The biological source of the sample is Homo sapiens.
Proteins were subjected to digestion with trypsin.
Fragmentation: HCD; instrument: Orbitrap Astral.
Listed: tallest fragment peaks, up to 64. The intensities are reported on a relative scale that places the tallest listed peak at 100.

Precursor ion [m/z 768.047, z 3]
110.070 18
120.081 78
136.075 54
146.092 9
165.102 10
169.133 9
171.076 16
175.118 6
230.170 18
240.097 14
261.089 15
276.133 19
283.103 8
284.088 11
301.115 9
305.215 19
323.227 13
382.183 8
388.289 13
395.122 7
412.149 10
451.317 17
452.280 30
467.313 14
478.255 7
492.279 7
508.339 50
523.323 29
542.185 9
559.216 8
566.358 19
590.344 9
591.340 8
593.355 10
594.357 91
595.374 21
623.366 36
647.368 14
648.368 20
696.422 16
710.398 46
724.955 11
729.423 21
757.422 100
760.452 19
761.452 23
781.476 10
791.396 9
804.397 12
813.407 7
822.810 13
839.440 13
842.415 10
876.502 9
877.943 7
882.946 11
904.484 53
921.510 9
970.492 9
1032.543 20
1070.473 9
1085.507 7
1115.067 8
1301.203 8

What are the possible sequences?
- (tmtpro)-FAAYFQQGDMESN(deam)GK(tmtpro) - firm

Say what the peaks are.
120.081 (F immonium); 136.075 (Y immonium); 261.089 (int. ME); 276.133 (int. FQ); 301.115 (int. QGD); 305.215 (cleaved tag); 451.317 (y1); 452.280 (b1); 508.339 (y2); 523.323 (b2); 566.358 (a3); 594.357 (b3); 623.366 (y3); 710.398 (y4); 729.423 (a4); 757.422 (b4); 839.440 (y5); 904.484 (b5); 1032.543 (b6); 1085.507 (y7)